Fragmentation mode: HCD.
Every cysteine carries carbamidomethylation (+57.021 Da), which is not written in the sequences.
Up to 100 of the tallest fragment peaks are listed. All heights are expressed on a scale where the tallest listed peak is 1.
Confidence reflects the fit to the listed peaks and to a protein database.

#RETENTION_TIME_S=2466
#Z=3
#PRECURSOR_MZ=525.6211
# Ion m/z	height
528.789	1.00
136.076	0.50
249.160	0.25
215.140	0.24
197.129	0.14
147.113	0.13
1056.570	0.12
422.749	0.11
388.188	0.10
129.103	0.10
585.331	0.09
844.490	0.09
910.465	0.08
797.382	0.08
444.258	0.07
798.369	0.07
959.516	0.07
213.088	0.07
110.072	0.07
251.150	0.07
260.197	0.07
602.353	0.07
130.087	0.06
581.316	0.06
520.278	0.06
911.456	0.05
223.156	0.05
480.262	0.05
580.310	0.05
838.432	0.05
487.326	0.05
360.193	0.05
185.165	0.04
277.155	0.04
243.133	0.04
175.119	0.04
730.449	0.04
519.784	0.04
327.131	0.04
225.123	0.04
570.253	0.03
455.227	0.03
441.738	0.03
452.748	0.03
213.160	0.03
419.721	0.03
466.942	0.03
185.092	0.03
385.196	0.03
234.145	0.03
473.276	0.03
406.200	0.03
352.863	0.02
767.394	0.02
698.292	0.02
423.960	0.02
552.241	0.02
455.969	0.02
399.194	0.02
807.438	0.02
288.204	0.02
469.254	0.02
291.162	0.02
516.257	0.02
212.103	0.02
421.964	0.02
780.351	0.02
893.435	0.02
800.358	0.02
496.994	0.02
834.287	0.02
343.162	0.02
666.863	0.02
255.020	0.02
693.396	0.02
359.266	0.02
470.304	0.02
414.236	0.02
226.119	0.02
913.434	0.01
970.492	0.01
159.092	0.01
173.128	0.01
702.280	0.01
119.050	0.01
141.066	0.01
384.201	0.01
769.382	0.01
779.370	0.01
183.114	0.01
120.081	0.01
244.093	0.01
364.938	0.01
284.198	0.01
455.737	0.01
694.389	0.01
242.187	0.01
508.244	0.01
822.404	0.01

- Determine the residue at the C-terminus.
  K (lysine).

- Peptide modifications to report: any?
  No reportable modification.

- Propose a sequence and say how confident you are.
  ELYIPDNKDQVIK
Confidence: secure, 99%

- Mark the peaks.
  129.103 -> y1-H2O | 130.087 -> y1-NH3 | 136.076 -> Imm-Y | 147.113 -> y1 | 185.092 -> internal PD-CO | 185.165 -> internal VI-CO | 213.088 -> internal PD | 213.160 -> internal VI | 215.140 -> a2 | 225.123 -> b2-H2O | 242.187 -> y2-H2O | 243.133 -> b2 | 244.093 -> internal DQ | 249.160 -> internal LY-CO | 260.197 -> y2 | 277.155 -> internal LY | 327.131 -> internal PDN | 343.162 -> internal DQV | 359.266 -> y3 | 388.188 -> b3-H2O | 406.200 -> b3 | 414.236 -> y7-NH3^2 | 422.749 -> y7^2 | 455.227 -> internal PDNK | 480.262 -> y8^2 | 487.326 -> y4 | 519.784 -> y9-H2O^2 | 520.278 -> y9-NH3^2 | 528.789 -> y9^2 | 570.253 -> internal PDNKD | 585.331 -> y10^2 | 602.353 -> y5 | 666.863 -> y11^2 | 730.449 -> y6 | 844.490 -> y7 | 959.516 -> y8 | 1056.570 -> y9

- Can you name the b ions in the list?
  b2 and b3.

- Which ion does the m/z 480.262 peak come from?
  Peak m/z 480.262 -> y8^2: the last 8 residues (DNKDQVIK), charge 2+.

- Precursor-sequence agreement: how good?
  With a calculated m/z of 525.6190, the error comes to +4.0 ppm.

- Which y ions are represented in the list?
  y1, y2, y3, y4, y5, y6, y7, y8, y9, y10 and y11.